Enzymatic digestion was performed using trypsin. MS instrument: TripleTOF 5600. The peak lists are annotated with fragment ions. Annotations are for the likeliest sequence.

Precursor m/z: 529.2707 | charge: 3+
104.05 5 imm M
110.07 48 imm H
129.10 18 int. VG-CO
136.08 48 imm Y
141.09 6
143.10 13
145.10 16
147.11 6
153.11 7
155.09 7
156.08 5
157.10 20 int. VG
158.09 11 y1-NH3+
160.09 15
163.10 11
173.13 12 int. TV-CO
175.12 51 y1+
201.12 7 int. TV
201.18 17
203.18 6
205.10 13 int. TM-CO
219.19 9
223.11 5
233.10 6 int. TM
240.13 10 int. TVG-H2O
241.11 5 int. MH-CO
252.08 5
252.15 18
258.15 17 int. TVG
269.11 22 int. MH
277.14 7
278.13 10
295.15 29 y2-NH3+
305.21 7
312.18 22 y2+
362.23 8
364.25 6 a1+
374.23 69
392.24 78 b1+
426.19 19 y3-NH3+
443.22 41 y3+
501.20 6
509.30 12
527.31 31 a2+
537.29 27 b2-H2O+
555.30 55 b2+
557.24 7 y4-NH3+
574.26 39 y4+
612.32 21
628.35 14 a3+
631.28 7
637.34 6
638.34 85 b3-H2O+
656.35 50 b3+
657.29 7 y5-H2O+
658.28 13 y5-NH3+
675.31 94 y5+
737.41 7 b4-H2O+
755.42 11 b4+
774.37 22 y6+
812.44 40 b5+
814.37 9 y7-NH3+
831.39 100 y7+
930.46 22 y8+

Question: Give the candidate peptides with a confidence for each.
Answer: [+304.2054]-SYTVGVTMMHR
Assignment confidence: confident, 99%
Not ruled out: -

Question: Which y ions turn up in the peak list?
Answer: y1, y2, y3, y4, y5, y6, y7 and y8.

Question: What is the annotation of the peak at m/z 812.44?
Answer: m/z 812.44 is identified as b5+, representing the first 5 residues (SYTVG), charge 1+.